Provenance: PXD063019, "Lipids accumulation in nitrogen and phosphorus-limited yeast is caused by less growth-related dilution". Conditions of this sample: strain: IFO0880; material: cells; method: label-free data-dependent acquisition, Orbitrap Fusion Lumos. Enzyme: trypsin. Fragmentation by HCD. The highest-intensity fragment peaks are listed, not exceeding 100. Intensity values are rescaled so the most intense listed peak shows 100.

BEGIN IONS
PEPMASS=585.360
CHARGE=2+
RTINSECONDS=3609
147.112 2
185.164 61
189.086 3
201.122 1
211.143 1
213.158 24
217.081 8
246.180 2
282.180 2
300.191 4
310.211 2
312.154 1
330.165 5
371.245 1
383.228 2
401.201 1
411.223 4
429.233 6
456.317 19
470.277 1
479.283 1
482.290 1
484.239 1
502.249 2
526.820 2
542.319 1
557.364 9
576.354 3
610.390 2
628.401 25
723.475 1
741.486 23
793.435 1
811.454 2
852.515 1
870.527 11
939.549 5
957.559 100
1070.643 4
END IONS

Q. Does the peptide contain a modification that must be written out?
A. The answer is no.

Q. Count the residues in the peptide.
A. The peptide has 11 residues.

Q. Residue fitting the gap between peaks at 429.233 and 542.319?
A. They sit 113.086 apart, and that matches leucine or isoleucine (L/I) (residue mass 113.084).

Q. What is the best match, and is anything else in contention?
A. VISEIATPLVK, 0.99

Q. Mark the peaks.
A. 957.559 is y9, 185.164 is a2, 628.401 is y6, 213.158 is b2, 741.486 is y7, 456.317 is y4, 870.527 is y8, 557.364 is y5, 217.081 is int SE, 429.233 is b4, 939.549 is y9-H2O, 330.165 is int ISE, 300.191 is b3, 411.223 is b4-H2O, 1070.643 is y10, 576.354 is prec-H2O++, 189.086 is int SE-CO, 147.112 is y1, 610.390 is y6-H2O, 246.180 is y2, 282.180 is b3-H2O, 811.454 is b8, 310.211 is int PLV, 526.820 is y10-H2O++, 383.228 is int IATP, 312.154 is int ISE-H2O, 201.122 is int IS, 211.143 is int PL, 470.277 is y9-H2O++, 371.245 is y7++, 479.283 is y9++, 542.319 is b5, 852.515 is y8-H2O, 723.475 is y7-H2O, 401.201 is int SEIA

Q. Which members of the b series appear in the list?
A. b2, b3, b4, b5 and b8.

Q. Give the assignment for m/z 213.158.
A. At m/z 213.158: b2, corresponding to the first 2 residues (VI), charge 1+.

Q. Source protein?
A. Coatomer subunit alpha (RHTO0S_13e04566g, A0A061BGH0, Rhodotorula toruloides), residues 491 to 501 (not unique: other genes encoding it, 2).

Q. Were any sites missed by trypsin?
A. Missed cleavages: none.